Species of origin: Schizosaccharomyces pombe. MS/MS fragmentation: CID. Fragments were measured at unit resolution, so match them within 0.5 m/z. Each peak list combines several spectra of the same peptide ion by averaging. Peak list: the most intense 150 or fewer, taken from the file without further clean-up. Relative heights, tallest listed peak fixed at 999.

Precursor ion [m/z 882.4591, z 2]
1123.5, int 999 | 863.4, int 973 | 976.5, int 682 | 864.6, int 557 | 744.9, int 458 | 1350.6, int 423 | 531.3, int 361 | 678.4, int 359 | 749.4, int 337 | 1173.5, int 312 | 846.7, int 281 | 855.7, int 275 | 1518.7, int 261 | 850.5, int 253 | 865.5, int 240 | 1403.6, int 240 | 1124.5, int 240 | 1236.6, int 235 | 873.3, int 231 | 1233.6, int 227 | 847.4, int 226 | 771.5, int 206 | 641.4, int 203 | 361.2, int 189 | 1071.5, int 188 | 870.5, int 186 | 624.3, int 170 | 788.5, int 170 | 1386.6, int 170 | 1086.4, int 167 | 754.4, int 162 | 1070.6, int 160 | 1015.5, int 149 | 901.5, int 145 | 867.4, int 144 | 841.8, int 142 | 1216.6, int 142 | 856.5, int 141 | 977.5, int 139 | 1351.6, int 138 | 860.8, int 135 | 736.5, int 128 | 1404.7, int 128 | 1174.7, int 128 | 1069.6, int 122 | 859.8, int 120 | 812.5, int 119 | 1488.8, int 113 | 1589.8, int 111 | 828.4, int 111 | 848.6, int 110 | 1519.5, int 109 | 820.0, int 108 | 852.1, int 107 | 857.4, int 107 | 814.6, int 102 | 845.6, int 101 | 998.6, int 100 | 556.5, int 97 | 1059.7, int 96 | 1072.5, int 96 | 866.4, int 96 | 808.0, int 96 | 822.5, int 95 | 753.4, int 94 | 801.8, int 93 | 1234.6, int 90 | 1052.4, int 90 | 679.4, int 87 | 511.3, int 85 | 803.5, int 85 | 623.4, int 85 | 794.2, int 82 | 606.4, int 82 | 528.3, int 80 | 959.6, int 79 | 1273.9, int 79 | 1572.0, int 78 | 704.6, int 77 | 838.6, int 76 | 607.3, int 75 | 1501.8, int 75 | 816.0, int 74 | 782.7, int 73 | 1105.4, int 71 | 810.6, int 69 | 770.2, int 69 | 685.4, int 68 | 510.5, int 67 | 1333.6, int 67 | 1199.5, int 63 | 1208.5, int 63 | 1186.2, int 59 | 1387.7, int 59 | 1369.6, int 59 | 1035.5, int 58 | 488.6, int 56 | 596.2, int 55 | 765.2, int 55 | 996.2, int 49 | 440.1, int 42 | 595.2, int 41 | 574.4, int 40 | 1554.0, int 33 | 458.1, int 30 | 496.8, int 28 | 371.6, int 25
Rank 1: ISNVNLFLNAM(+15.99)GLDAR (near certain)
Chemical formula: C76H126N22O24S; Calculated monoisotopic mass: 1762.9036 Da; Cleavages seen: 11 of 15
Explained peaks:
y(3)	361.2
b(5)-NH3	511.3
b(5)	528.3
y(5)	531.3
b(6)-H2O	623.4
b(6)-NH3	624.3
b(6)	641.4
y(6)	678.4
y(6) M+1	679.4
y(7)	749.4
b(7)	788.5
y(8)	863.4
y(8) M+1	864.6
b(8)	901.5
y(9)-NH3	959.6
y(9)	976.5
y(9) M+1	977.5
b(9)-NH3	998.6
b(9)	1015.5
b(10)-NH3	1069.6
y(10)	1123.5
y(10) M+1	1124.5
b(11)-NH3	1216.6
b(11)	1233.6
b(11) M+1	1234.6
y(11)	1236.6
y(12)-NH3	1333.6
y(12)	1350.6
y(12) M+1	1351.6
b(13)	1403.6
b(13) M+1	1404.7
b(14)-NH3	1501.8
b(14)	1518.7
b(14) M+1	1519.5
b(15)	1589.8